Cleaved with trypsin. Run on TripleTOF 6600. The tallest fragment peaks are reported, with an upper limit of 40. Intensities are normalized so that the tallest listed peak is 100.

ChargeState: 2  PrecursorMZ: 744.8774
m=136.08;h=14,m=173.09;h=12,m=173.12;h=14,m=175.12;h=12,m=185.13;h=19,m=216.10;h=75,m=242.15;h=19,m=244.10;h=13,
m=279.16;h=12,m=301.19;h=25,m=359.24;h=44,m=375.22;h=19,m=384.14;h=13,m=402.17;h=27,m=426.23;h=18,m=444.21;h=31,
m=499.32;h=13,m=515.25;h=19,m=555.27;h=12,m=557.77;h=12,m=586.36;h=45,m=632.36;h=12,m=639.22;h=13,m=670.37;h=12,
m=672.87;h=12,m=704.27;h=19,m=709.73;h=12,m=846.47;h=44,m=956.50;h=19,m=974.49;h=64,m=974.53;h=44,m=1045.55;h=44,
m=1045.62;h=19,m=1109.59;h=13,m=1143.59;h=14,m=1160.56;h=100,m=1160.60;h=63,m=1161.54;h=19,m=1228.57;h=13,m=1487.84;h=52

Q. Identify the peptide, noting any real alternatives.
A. SGAIDAQEMQVALR (almost certain, 99%)

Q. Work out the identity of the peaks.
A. 175.12 (y1) | 216.10 (b3) | 359.24 (y3) | 444.21 (b5) | 515.25 (b6) | 586.36 (y5) | 672.87 (y12++) | 846.47 (y7) | 956.50 (y8-H2O) | 974.53 (y8) | 1045.55 (y9) | 1143.59 (y10-NH3) | 1160.56 (y10) | 1161.54 (y10 isotope)

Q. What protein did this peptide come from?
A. EF hand (X801_04307, A0A1S8WZI1), residues 106 to 119 (not unique: other genes encoding it, 1).

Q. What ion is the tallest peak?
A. The ion observed at m/z 1160.56 is y10. It represents the last 10 residues (DAQEMQVALR), charge 1+.

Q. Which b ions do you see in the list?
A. b3, b5 and b6.